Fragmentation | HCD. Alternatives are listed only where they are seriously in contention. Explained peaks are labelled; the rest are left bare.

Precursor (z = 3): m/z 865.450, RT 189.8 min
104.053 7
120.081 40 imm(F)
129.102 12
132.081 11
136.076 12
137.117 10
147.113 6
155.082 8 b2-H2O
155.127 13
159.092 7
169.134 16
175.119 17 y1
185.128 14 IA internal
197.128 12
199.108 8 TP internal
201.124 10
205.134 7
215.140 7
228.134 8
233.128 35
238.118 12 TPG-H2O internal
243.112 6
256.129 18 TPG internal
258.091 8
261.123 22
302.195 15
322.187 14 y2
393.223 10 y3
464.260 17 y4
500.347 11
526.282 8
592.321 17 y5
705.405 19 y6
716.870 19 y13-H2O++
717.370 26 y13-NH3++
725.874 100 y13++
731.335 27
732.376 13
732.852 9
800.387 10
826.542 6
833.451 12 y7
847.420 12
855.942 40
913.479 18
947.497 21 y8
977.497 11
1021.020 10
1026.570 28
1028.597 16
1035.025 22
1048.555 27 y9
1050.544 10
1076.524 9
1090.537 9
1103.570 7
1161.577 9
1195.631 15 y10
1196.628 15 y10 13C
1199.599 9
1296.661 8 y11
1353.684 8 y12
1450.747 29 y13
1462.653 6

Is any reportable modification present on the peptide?
No.

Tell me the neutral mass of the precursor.
Neutral mass: 2593.328 Da; formula: (m/z − 1.00728) × 3.

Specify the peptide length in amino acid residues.
A total of 25 residues.

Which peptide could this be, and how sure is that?
ATGATPIAGRFTPGTFTNQIQAAFR [very likely, 90%]

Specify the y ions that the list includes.
y1, y2, y3, y4, y5, y6, y7, y8, y9, y10, y11, y12 and y13.